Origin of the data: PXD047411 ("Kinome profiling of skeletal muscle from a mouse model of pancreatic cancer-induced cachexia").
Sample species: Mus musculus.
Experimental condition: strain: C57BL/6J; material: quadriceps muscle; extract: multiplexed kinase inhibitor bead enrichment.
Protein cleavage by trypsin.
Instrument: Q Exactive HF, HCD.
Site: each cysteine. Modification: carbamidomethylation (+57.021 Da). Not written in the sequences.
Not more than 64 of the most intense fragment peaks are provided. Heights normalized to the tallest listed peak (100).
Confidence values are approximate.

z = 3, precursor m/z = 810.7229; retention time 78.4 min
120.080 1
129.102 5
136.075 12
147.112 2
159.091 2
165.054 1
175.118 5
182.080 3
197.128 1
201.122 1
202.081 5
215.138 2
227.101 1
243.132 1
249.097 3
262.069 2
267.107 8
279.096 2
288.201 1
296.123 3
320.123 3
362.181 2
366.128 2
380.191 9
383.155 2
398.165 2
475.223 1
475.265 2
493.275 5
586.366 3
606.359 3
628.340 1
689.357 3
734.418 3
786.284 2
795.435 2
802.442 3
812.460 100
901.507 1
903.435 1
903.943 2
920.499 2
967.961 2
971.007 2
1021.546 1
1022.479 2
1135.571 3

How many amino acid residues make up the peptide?
21 residues long.

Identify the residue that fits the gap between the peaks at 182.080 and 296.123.
The interval measures 114.043 and matches asparagine (N), residue mass 114.043.

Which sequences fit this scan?
#1 EHIIIQWTKPESDGGNEISNY (0.99)

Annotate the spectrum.
y(1): 182.080
y(2): 296.123
y(3): 383.155
b(2): 267.107
b(3): 380.191
b(4): 493.275
b(5): 606.359
b(6): 734.418
b(7): 920.499
b(8): 1021.546
b(16)^2: 903.435
b(17)^2: 967.961
y(2)-NH3: 279.096
y(3)-NH3: 366.128
b(2)-H2O: 249.097
b(3)-H2O: 362.181
b(4)-H2O: 475.265
Imm-Y: 136.075
Imm-W: 159.091
b(16)^2 13C: 903.943

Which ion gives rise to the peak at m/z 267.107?
Assignment for m/z 267.107: b(2), i.e. the first 2 residues (EH), charge 1+.